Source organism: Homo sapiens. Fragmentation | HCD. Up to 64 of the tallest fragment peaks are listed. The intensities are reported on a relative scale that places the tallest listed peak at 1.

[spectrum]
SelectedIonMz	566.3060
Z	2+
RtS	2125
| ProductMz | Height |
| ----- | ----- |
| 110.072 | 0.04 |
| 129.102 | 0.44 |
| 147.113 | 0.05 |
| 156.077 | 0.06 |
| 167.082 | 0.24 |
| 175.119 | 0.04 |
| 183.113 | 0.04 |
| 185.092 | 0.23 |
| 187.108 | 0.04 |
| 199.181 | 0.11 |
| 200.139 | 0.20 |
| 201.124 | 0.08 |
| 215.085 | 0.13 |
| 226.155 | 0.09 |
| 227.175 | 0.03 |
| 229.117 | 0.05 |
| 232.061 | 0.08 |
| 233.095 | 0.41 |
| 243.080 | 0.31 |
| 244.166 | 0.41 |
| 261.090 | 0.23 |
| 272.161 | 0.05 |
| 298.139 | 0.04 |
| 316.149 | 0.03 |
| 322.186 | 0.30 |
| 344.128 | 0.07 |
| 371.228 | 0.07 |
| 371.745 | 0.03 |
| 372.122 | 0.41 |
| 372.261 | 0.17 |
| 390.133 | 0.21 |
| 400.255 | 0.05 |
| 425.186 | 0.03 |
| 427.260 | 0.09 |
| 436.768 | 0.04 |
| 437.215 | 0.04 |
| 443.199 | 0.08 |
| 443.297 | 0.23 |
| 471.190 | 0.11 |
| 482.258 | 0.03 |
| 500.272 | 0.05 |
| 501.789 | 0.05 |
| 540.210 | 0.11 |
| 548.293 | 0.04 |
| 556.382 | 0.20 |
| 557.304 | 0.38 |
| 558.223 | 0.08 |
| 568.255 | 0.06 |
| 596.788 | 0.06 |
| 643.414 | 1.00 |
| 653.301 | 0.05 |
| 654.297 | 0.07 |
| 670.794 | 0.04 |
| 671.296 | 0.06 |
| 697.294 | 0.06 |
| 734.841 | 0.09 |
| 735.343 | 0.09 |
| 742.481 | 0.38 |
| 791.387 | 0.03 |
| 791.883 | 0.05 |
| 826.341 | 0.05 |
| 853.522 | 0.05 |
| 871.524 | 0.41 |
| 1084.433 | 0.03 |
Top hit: EMEVSLAKPK [very strong]
Mods: none | Calculated monoisotopic mass: 1130.6005 Da | Precursor mass error: -2.7 ppm | Bonds covered: 9 of 9 | Protein: RAC-alpha serine/threonine-protein kinase (AKT1, P31749) | Species: Homo sapiens | Order not fixed by the main ion series: none
Explained peaks: y6 643.414, y1-H2O 129.102, b3-H2O 372.122, y8 871.524, a2 233.095, y2 244.166, y7 742.481, precursor-H2O++ 557.304, b2-H2O 243.080, y4 443.297, b2 261.090, b3 390.133, y5 556.382, int. AK 200.139, y3 372.261, b4-H2O 471.190, y8-H2O++ 427.260, y2-H2O 226.155, int. SL 201.124, b5-H2O 558.223, int. VSLA 371.228, y8-H2O 853.522, y9++ 501.789, int. SLA 272.161, int. EV 229.117, int. SLAK 400.255, y1 147.113, int. SL-H2O 183.113, int. EVS-H2O 298.139, int. VS 187.108, y7++ 371.745, int. EVS 316.149